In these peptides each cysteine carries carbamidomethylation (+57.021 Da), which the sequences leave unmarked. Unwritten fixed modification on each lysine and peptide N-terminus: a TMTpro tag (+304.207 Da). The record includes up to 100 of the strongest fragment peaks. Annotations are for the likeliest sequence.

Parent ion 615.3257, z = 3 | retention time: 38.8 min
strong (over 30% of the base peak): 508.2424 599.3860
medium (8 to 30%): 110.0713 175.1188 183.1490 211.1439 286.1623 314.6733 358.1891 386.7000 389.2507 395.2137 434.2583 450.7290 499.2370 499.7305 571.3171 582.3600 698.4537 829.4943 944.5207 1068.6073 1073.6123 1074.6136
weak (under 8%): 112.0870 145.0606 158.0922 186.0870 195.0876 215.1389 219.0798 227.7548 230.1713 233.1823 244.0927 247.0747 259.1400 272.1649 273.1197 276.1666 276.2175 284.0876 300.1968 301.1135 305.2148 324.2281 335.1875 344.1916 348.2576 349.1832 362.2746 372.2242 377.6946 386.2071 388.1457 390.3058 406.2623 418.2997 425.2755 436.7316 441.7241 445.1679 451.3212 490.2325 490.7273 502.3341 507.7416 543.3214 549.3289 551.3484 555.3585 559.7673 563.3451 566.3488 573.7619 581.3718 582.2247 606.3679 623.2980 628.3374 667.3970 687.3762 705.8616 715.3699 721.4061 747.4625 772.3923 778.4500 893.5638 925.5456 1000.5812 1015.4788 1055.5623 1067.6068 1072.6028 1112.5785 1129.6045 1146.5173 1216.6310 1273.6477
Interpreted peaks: y1 +R at 175.1188; y2 +T at 276.1666; y3 +L at 389.2507; y4 +I at 502.3341; y5 +P at 599.3860; y5^2+ at 300.1968; y6 +V at 698.4537; y7 +M at 829.4943; y8 +D at 944.5207; y10 +GQ at 1129.6045; y11 +S at 1216.6310; y12 +G at 1273.6477; y13^2+ +H at 705.8616; b1 +E at 434.2583; b2 +H at 571.3171; b2^2+ at 286.1623; b3 +G at 628.3374; b3^2+ at 314.6733; b4 +S at 715.3699; b4^2+ at 358.1891; b5 +G at 772.3923; b5^2+ at 386.7000; b6^2+ +Q at 450.7290; b7 +D at 1015.4788; b7^2+ at 508.2424; b8 +M at 1146.5173; b8^2+ at 573.7619; b9^2+ +V at 623.2980; y1-NH3 at 158.0922; y2-NH3 at 259.1400; y3-NH3 at 372.2242; y5-H2O at 581.3718; y5-NH3 at 582.3600; y9-NH3 at 1055.5623; y10-NH3 at 1112.5785; b4-H2O^2+ at 349.1832; b5-H2O^2+ at 377.6946; b6-H2O^2+ at 441.7241; b7-H2O^2+ at 499.2370; b7-NH3^2+ at 499.7305; a1 at 406.2623; a2 at 543.3214; a4 at 687.3762; internal GS at 145.0606; internal PI-CO at 183.1490; internal GQ at 186.0870; internal HG at 195.0876; internal PI at 211.1439; internal LT at 215.1389; internal DM-CO at 219.0798; internal QD at 244.0927; internal DM at 247.0747; internal SGQ at 273.1197; internal GQD at 301.1135; internal PIL at 324.2281; internal SGQD at 388.1457; internal PILT at 425.2755; imm(H) at 110.0713; imm(R-NH3) at 112.0870; whole tag at 305.2148
Call: EHGSGQDMVPILTR
Confidence: confident
PTMs: only the fixed ones; Elemental formula: C72[13C]7H131N21[15N]2O25S; Monoisotopic mass: 1842.9583 Da; Mass error: -1.6 ppm; Intensity explained: 80%; Bond coverage: 13 of 13; From protein: DDB1- and CUL4-associated factor 1 (DCAF1, Q9Y4B6); Location: 24-37; Organism: Homo sapiens; Precursor neutral mass: 1842.955 Da; Order not shown by the fragments: none

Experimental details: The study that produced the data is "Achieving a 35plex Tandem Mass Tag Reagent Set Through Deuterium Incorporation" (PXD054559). Species: Homo sapiens. Sample conditions: material: cells. Enzyme used for proteolysis: trypsin. Fragmentation was carried out by HCD.